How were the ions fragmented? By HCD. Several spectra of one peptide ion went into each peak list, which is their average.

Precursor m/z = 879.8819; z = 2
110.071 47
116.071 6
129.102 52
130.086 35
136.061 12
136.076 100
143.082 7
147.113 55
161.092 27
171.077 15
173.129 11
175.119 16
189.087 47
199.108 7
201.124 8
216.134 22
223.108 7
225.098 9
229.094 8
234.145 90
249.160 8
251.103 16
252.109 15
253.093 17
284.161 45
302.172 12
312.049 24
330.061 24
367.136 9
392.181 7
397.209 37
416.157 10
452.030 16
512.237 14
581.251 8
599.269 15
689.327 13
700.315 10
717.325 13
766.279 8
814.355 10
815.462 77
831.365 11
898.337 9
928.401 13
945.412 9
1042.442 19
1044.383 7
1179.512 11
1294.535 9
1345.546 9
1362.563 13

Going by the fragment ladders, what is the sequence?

Since the precursor at m/z 879.8819 has charge 2+, its neutral mass is 1757.749 Da.

y ions in order from the C-terminus, measured from water plus a proton (19.018):
y1 147.113: +128.095 = K
y2 234.145: +87.032 = S
y3 397.209: +163.064 = Y
y4 512.237: +115.028 = D
y5 599.269: +87.032 = S
y6 700.315: +101.046 = T
y7 814.355: +114.040 = N
y8 928.401: +114.046 = N
y9 1042.442: +114.041 = N
y10 1179.512: +137.070 = H
y11 1294.535: +115.023 = D
The gap from the last y ion to the whole peptide (MH+) is 464.22, which corresponds to a gap, not read here

The b ions, taken from the N-terminus, build up from a proton (1.007):
b2 189.087: +188.080 = a gap that fits G + M, or S + T (order open)
b3 302.172: +113.085 = L/I
b 717.325: +415.153 = a gap, not read here
b 831.365: +114.040 = N
b 945.412: +114.047 = N
b 1362.563: +417.151 = a gap, not read here
Delta (MH+ - H2O - last b): 378.18 = a gap, not read here

Between the cleavages of b 302.172 and y 1294.535, by the precursor mass: 163.06 = Y

What the steps support is <188.080>LYDHNNNTSDYSK; they leave the rest open. I and L are not distinguished.

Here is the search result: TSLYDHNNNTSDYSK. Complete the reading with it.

TS weighs 188.080, for the gap of 188.080.
The peptide's calculated mass is 1757.749 Da.

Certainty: confident, 99%
Assigned peaks: 110.071 H immonium | 129.102 y1-H2O | 130.086 y1-NH3 | 136.076 Y immonium | 147.113 y1 | 161.092 a2 | 171.077 b2-H2O | 173.129 internal SL-CO | 189.087 b2 | 201.124 internal SL | 216.134 y2-H2O | 223.108 internal YS-CO | 225.098 internal DH-CO | 229.094 internal NN | 234.145 y2 | 251.103 internal YS | 252.109 internal HN | 253.093 internal DH | 284.161 b3-H2O | 302.172 b3 | 367.136 internal DHN | 392.181 internal LYD | 397.209 y3 | 416.157 internal YDH | 512.237 y4 | 581.251 y5-H2O | 599.269 y5 | 689.327 a6 | 700.315 y6 | 717.325 b6 | 814.355 y7 | 831.365 b7 | 928.401 y8 | 945.412 b8 | 1042.442 y9 | 1179.512 y10 | 1294.535 y11 | 1345.546 b12-NH3 | 1362.563 b12